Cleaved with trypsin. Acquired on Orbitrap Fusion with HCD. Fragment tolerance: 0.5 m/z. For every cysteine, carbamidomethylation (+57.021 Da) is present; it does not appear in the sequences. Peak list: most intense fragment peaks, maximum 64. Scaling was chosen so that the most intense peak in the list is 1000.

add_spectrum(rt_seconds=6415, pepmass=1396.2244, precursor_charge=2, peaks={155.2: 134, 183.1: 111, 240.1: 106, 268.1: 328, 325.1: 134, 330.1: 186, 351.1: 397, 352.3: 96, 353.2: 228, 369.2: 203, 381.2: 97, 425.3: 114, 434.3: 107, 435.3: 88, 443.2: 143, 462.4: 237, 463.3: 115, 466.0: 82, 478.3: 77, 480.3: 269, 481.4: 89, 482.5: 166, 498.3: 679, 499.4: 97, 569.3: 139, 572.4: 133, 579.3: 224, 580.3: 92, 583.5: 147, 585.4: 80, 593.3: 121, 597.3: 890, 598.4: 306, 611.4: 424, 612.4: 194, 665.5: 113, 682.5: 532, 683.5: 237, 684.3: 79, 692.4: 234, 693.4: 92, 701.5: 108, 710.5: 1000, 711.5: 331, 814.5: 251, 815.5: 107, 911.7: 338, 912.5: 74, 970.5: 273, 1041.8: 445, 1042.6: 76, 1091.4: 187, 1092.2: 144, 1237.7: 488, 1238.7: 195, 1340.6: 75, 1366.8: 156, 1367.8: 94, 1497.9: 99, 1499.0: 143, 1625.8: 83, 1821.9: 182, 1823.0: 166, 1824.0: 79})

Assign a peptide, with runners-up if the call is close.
{"IPGLTEVPYPVQMEPNLVIEFYSR": 0.99}

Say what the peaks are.
  183.1 a2
  240.1 a3
  268.1 b3
  381.2 b4
  425.3 y3
  482.5 b5
  572.4 y4
  593.3 b6-H2O
  611.4 b6
  612.4 b6 13C
  682.5 a7
  692.4 b7-H2O
  693.4 b7-H2O 13C
  701.5 y5
  710.5 b7
  711.5 b7 13C
  814.5 y6
  815.5 y6 13C
  911.7 y15^2
  970.5 b9
  1041.8 y17^2
  1091.4 y18^2
  1237.7 y10
  1238.7 y10 13C
  1366.8 y11
  1367.8 y11 13C
  1497.9 y12
  1625.8 y13
  1821.9 y15
  1823.0 y15 13C

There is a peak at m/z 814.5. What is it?
For m/z 814.5, the assignment is y6: the last 6 residues (IEFYSR), charge 1+.

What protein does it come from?
Small ribosomal subunit protein uS4 (rpsD, A9W966), residues 182 to 205.